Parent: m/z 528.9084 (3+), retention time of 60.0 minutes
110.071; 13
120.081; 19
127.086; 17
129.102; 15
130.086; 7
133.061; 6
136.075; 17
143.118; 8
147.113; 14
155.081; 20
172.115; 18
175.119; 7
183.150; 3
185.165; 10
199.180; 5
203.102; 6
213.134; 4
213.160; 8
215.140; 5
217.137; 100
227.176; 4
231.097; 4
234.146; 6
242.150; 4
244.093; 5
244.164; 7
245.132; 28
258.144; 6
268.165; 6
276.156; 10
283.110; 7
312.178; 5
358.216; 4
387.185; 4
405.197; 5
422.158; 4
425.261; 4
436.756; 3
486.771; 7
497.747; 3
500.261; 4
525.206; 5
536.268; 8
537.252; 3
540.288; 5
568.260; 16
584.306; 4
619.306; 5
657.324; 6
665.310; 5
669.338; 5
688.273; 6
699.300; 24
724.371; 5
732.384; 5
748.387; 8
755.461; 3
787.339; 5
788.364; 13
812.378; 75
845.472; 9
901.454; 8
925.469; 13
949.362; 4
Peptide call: [Gln->pyro-Glu]-QEFHYVEEDLHR
Estimated probability: 0.90
Close rivals: none close
Modified residues: cyclisation to pyroglutamate on the N-terminus; Elemental formula: C71H97N19O23; Calculated mass: 1583.7005 Da; Mass error: +1.8 ppm; Share of listed intensity explained: 14%; Cleavages seen: 8 of 11; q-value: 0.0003; From protein: Golgin subfamily A member 5 (Golga5, Q3ZU82); Measured neutral mass: 1583.703 Da; Stretches of unproven order: Q1-H4
Marked peaks: 110.07 imm(H) | 120.08 imm(F) | 136.08 imm(Y) | 175.12 y1 | 213.13 y3(2+) | 312.18 y2 | 425.26 y3 | 525.21 b4 | 540.29 y4 | 669.34 y5 | 688.27 b5 | 787.34 b6
Likely also present: MILMYEEK (2+), giving 147.11 y1 | 245.13 b2 | 276.16 y2 | 358.22 b3 | 405.20 y3 | 568.26 y4 | 699.30 y5 | 925.47 y7

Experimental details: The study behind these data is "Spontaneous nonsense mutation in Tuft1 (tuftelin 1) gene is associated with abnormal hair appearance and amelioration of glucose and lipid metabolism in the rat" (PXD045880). Species sampled: Rattus norvegicus. Sample details: strain: BXH6 recombinant inbred; material: liver; genotype: Tuft1 nonsense mutant. Digest: trypsin. The peptide ions were fragmented by HCD; the mass spectrometer was Orbitrap Exploris 480.